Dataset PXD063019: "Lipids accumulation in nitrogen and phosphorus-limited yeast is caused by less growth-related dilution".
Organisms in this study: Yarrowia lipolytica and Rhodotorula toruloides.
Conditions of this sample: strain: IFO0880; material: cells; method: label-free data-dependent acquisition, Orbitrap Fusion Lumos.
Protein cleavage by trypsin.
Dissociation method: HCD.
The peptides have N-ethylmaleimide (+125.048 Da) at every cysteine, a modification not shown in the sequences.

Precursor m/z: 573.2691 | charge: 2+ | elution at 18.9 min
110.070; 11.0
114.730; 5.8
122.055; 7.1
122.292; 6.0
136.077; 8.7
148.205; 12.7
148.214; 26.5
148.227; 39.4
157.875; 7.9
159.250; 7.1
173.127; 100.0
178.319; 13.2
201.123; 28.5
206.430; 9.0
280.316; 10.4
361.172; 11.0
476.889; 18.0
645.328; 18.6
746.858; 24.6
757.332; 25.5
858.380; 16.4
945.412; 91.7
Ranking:
* SISTSGSSEYK	high
Calculated monoisotopic mass: 1144.5248 Da
Mass error: -1.0 ppm
Matched intensity: 54%
Cleavages seen: 3 of 10
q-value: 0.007
Precursor neutral mass: 1144.524 Da
Order not shown by the fragments: S1-I2, S5-K11
Peak labels:
| m/z | ion |
|---|---|
| 136.077 | immonium Y |
| 173.127 | a2 |
| 201.123 | b2 |
| 757.332 | y7 |
| 858.380 | y8 |
| 945.412 | y9 |